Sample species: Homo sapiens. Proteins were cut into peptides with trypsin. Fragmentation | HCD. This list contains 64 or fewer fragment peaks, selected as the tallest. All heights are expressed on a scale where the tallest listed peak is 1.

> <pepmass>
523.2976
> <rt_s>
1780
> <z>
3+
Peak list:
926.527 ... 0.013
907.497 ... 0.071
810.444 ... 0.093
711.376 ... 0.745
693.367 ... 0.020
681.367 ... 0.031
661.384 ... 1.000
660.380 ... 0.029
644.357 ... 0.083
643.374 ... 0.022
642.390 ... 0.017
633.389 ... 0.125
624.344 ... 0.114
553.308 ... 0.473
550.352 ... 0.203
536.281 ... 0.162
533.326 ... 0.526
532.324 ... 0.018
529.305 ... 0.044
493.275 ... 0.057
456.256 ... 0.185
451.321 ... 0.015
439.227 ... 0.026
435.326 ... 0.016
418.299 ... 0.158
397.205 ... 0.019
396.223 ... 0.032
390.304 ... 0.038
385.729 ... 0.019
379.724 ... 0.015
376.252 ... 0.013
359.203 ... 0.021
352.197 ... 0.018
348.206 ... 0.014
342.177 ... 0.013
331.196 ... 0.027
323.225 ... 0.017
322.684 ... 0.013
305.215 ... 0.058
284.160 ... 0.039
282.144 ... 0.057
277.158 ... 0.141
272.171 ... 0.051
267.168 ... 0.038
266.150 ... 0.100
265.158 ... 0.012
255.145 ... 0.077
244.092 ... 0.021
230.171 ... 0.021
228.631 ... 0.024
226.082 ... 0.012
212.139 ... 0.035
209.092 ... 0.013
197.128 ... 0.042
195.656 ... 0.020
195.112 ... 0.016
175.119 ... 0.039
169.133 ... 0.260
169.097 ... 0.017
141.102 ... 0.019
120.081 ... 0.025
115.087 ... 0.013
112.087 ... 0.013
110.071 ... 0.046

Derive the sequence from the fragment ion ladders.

The neutral mass calculated from the precursor m/z 523.2976 and charge 3+ is 1566.871 Da.

From the C-terminus, the y series, with water plus one proton (19.018) as its origin:
y1 175.119: +156.101 = R
y2 272.171: +97.052 = P
y3 359.203: +87.032 = S
y4 456.256: +97.053 = P
y5 553.308: +97.052 = P
y6 624.344: +71.036 = A
y7 711.376: +87.032 = S
y8 810.444: +99.068 = V
y9 907.497: +97.053 = P
Last y -> MH+ (whole peptide): 660.38 = unidentified residues

We read the b series from the N-terminus, starting from a proton (1.007):
b1 418.299: +417.292 = L/I with the terminal +304.21
b2 533.326: +115.027 = D
b3 661.384: +128.058 = Q

The match is (+304.21)-LDQPVSAPPSPR (calculated mass 1566.869 Da). The mass differences alone cannot distinguish L from I.

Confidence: very strong, 99%
Annotated peaks: 661.384 [b3], 711.376 [y7], 533.326 [b2], 553.308 [y5], 169.133 [int(PV-CO)], 456.256 [y4], 536.281 [y5-NH3], 418.299 [b1], 277.158 [y5²⁺], 633.389 [a3], 624.344 [y6], 266.150 [int(APP)], 810.444 [y8], 644.357 [b3-NH3], 255.145 [y2-NH3], 907.497 [y9], 305.215 [cleaved tag], 282.144 [int(PPS)], 272.171 [y2], 197.128 [int(PV)], 175.119 [y1], 284.160 [int(PVS)], 390.304 [a1], 439.227 [y4-NH3], 228.631 [y4²⁺], 643.374 [b3-H2O], 244.092 [int(DQ)], 359.203 [y3], 693.367 [y7-H2O], 141.102 [int(AP-CO)], 169.097 [int(AP)], 195.112 [int(PP)], 112.087 [immonium R-NH3], 926.527 [b6-H2O], 342.177 [y3-NH3]